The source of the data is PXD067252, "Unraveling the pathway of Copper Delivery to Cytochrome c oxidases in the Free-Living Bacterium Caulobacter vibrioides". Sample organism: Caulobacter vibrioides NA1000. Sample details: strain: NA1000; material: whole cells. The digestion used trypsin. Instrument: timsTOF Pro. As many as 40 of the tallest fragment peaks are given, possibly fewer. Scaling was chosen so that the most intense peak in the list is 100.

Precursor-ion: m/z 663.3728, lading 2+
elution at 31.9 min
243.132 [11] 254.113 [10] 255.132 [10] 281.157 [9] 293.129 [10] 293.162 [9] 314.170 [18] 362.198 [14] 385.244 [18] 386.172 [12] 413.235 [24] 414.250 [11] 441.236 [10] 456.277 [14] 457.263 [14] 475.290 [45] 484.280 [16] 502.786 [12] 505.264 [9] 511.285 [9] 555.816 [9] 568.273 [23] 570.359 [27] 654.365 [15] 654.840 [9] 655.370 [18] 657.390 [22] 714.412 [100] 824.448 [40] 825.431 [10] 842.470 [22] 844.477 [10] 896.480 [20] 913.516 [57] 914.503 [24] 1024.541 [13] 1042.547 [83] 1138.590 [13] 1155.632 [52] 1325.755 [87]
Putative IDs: {"AVLEAQGS[Dehydrated]ILTNK": "55%", "AVLEAQGSILT[Dehydrated]NK": "10%"}
Measured neutral mass: 1324.731 Da
Fragment assignments for the first candidate: 243.13 [int(LE)], 314.17 [int(LEA)], 362.20 [y3], 385.24 [a4], 413.24 [b4], 456.28 [a5], 457.26 [y9++], 475.29 [y4], 484.28 [b5], 570.36 [y5-H2O], 654.37 [precursor-H2O++], 657.39 [y6], 714.41 [y7], 824.45 [y8-H2O], 825.43 [y8-NH3], 842.47 [y8], 896.48 [y9-NH3], 913.52 [y9], 1024.54 [y10-H2O], 1042.55 [y10], 1138.59 [y11-NH3], 1155.63 [y11]